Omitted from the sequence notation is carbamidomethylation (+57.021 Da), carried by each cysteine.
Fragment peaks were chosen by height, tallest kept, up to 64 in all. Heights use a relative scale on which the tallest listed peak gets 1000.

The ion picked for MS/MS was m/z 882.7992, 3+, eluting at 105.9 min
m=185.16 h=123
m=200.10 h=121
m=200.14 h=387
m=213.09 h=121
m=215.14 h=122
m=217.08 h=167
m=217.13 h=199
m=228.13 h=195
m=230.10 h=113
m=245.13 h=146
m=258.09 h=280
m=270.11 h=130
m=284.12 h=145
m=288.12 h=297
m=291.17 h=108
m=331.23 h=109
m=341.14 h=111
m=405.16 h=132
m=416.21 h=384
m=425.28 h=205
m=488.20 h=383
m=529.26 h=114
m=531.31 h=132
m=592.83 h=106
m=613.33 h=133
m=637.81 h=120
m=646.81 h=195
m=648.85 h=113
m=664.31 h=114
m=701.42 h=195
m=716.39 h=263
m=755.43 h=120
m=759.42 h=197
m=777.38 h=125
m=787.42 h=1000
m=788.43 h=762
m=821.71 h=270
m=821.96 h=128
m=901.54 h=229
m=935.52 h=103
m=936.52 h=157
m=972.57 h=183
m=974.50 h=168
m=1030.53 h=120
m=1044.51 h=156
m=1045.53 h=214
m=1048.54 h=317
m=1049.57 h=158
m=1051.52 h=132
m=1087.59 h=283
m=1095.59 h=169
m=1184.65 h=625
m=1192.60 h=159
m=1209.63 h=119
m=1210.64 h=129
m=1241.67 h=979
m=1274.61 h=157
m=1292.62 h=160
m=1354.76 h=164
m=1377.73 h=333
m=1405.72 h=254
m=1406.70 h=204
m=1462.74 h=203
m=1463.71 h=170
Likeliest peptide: FRGQVGAAPCFTIGPDALSGLAEALK
Estimated probability: 50%
Other candidates: FRGQVGAAPCFTLGPDALSGLAEALK 50%
I/L variants: identical fragment masses.
Neutral mass: 2645.376 Da
Ion assignments, assuming the first:
200.10,internal-GAA
200.14,internal-QV-CO
213.09,internal-PD
215.14,internal-TI
228.13,internal-QV
230.10,internal-PC-CO
245.13,b4++
258.09,internal-PC
270.11,internal-GPD
284.12,internal-PDA
331.23,y3
341.14,internal-GPDA
405.16,internal-PCF
531.31,y5
592.83,y12++
637.81,b12-H2O++
646.81,b12++
701.42,y7
716.39,b7
759.42,a8
787.42,b8
901.54,y9
972.57,y10
1044.51,b10
1087.59,y11
1184.65,y12
1241.67,y13
1274.61,b12-H2O
1292.62,b12
1354.76,y14
1405.72,b13
1462.74,b14

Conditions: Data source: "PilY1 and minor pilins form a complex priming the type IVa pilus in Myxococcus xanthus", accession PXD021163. Species: Myxococcus xanthus DK 1622. Conditions of this sample: strain: DK1622 derivative. Peptides were generated by digestion with trypsin. Mass spectrometer used: Q Exactive.